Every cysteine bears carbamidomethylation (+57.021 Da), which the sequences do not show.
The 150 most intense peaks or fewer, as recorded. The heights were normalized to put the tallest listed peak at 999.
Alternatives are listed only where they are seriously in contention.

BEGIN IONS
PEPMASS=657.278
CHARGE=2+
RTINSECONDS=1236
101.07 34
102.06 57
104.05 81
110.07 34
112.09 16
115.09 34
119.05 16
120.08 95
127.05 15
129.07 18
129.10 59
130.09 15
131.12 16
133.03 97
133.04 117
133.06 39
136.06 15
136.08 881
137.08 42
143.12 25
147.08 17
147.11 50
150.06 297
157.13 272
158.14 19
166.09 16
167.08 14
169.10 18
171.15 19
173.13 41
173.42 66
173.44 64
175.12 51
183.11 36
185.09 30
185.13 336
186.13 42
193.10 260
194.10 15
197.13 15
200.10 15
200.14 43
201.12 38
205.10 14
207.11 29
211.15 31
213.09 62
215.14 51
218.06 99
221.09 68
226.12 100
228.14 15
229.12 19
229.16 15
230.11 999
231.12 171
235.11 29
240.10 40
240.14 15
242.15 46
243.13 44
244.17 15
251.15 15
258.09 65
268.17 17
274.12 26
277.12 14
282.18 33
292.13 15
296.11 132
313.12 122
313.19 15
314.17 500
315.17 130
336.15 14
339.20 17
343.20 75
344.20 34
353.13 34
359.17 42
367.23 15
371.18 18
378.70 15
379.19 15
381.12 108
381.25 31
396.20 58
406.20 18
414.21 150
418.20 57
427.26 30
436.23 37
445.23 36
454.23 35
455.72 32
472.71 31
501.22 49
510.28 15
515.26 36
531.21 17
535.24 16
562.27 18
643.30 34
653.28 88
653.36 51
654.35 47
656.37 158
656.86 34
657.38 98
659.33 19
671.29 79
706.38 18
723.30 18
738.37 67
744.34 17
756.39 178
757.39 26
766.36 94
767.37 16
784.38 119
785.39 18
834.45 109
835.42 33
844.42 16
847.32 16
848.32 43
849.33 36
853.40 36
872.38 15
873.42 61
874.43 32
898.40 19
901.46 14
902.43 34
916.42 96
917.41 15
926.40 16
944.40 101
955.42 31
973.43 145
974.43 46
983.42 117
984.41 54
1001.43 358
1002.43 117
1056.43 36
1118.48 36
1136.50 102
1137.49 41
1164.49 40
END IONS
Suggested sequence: EQRPCLCGYM
How sure: confident
PTMs: only the fixed ones | Molecular formula: C53H84N16O17S3 | Calculated mass: 1312.5362 Da | Share of listed intensity explained: 52% | Bonds covered: 7 of 9 | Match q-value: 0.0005 | Precursor neutral mass: 1312.541 Da | Peptide ends: one end was not made by the enzyme
What each peak is:
101.07: Q immonium
102.06: a_1
104.05: M immonium
112.09: R-NH3 immonium
133.04: C(cam) immonium
136.08: Y immonium
137.08: Y immonium isotope
150.06: y_1
193.10: internal-GY-CO
194.10: internal-GY-CO isotope
218.06: internal-CG
221.09: internal-GY
230.11: a_2
231.12: a_2 isotope
240.10: b_2-H2O
258.09: internal-PC
274.12: internal-CL
313.12: y_2
336.15: b_5++
371.18: internal-PCL
381.12: internal-CGY
396.20: b_3-H2O
414.21: b_3
472.71: b_7++
501.22: b_8++
531.21: internal-PCLC
643.30: a_5
653.28: b_5-H2O
671.29: b_5
766.36: b_6-H2O
767.37: b_6-H2O isotope
784.38: b_6
785.39: b_6 isotope
926.40: b_7-H2O
944.40: b_7
973.43: a_8
974.43: a_8 isotope
983.42: b_8-H2O
1001.43: b_8
1002.43: b_8 isotope
1056.43: y_8
1136.50: a_9
1137.49: a_9 isotope
1164.49: b_9

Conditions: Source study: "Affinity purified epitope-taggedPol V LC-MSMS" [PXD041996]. Source organism: Arabidopsis thaliana. Sample conditions: strain: T87 cell line; material: cultured cells; genotype: stably expressing 3xFLAG-10xHis-NRPE1 and GFP; extract: anti-FLAG affinity purified Pol V complex; medium: JPL3 medium. Enzyme: trypsin. Instrument: Q Exactive (fragmentation by HCD).